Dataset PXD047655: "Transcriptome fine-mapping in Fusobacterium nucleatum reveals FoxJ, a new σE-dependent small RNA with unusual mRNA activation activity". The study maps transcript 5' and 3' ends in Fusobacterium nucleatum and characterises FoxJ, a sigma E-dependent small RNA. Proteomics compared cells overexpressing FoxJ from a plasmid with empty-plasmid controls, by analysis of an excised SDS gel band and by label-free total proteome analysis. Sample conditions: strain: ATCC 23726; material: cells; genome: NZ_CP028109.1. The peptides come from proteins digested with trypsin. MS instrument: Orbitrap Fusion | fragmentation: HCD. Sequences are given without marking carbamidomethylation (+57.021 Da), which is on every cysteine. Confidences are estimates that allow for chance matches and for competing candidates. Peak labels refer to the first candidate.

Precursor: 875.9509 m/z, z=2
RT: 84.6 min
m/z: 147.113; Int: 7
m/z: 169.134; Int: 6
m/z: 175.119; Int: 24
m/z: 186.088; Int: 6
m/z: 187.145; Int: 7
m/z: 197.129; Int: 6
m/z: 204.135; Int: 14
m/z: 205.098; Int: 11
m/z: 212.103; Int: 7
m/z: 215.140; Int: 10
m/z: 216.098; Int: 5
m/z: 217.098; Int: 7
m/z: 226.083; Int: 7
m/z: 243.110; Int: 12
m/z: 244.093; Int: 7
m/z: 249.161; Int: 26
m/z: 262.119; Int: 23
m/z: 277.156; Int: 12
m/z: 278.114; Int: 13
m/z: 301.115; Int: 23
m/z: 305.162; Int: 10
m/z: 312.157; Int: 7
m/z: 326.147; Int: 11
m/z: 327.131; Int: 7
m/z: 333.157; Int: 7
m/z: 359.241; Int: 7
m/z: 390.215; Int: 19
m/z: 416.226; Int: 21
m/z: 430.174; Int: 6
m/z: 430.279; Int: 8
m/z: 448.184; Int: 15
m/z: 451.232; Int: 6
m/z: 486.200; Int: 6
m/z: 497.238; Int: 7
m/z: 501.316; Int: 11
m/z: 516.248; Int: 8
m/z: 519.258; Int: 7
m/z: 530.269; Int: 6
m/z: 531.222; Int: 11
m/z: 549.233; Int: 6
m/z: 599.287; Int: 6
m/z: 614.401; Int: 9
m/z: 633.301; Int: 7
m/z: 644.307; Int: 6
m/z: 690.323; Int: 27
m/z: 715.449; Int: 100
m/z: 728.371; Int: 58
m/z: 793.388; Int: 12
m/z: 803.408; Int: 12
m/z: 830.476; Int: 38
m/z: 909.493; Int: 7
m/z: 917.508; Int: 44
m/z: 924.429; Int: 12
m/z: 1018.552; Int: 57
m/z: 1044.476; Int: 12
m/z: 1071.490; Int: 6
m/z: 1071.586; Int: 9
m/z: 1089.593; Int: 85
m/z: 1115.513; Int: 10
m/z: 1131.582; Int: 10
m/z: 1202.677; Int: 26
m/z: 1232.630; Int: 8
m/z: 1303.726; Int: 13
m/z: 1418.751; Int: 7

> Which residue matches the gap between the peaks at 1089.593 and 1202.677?
Delta = 113.084; match: leucine or isoleucine (L/I) (residue mass 113.084).

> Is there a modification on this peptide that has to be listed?
Yes, it has deamidation on N11.

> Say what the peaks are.
175.119 is y1; 359.241 is y3; 430.279 is y4; 501.316 is y5; 614.401 is y6; 715.449 is y7; 830.476 is y8; 917.508 is y9; 1018.552 is y10; 1089.593 is y11; 1202.677 is y12; 1303.726 is y13; 1418.751 is y14; 205.098 is b2; 262.119 is b3; 333.157 is b4; 448.184 is b5; 549.233 is b6; 1071.586 is y11-H2O; 430.174 is b5-H2O; 531.222 is b6-H2O; 644.307 is b7-H2O; 305.162 is a4; 186.088 is int. GGA; 187.145 is int. TL-CO; 197.129 is int. TL-H2O; 215.140 is int. TL; 244.093 is int. GAD; 301.115 is int. GGAD

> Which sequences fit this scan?
1. FGGADTLATSN[Deamidated]TIAAAIR (secure)

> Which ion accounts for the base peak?
The m/z 715.449 peak is y7, meaning the last 7 residues (TIAAAIR), charge 1+.

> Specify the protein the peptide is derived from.
Electron transfer flavoprotein domain protein (etfB, D5RDU8), residues 89 to 106.

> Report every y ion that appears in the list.
y1, y3, y4, y5, y6, y7, y8, y9, y10, y11, y12, y13 and y14.